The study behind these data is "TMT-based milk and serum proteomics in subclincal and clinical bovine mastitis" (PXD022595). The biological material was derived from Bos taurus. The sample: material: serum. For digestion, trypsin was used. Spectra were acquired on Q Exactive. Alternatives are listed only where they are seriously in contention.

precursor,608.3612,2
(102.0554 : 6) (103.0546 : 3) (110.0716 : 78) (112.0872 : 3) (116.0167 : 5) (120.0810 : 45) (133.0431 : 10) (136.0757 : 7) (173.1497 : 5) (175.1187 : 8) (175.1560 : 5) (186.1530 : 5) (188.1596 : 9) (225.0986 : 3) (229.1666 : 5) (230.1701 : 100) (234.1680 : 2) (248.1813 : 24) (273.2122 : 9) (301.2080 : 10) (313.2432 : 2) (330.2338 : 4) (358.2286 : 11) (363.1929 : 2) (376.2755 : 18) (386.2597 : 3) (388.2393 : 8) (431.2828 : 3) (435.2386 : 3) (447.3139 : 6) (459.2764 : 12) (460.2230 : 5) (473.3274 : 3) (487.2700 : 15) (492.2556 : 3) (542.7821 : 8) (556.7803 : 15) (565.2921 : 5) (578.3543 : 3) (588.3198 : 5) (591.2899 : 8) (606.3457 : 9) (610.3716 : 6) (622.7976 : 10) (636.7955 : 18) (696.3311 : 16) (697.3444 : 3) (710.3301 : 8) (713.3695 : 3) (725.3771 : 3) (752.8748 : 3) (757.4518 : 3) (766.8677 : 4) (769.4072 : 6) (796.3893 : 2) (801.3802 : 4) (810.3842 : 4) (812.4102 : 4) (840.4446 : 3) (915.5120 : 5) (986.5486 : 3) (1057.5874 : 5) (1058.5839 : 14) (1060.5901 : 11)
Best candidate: (tmt)-ASAFYAK(tmt) 99%
Mods: a TMT 6/10/11-plex tag on the N-terminus and a TMT 6/10/11-plex tag on K7
Molecular formula: C52[13C]8H92N10[15N]2O14
Precursor mass error: +1.1 ppm
Intensity explained: 40%
Bonds covered: 6 of 6
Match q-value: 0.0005
Protein: Apolipoprotein B (APOB, E1BNR0)
Measured neutral mass: 1214.708 Da
Residues the ladder does not order: none
Peak identities: {"cleaved tag": 230.17, "immonium F": 120.08, "y1": 376.28, "b3": 459.28, "b1": 301.21, "b4": 606.35, "a1": 273.21, "b2": 388.24, "immonium Y": 136.08, "b5": 769.41, "y2": 447.31, "y3": 610.37, "y6": 915.51, "a4": 578.35, "b6": 840.44, "y4": 757.45, "a3": 431.28}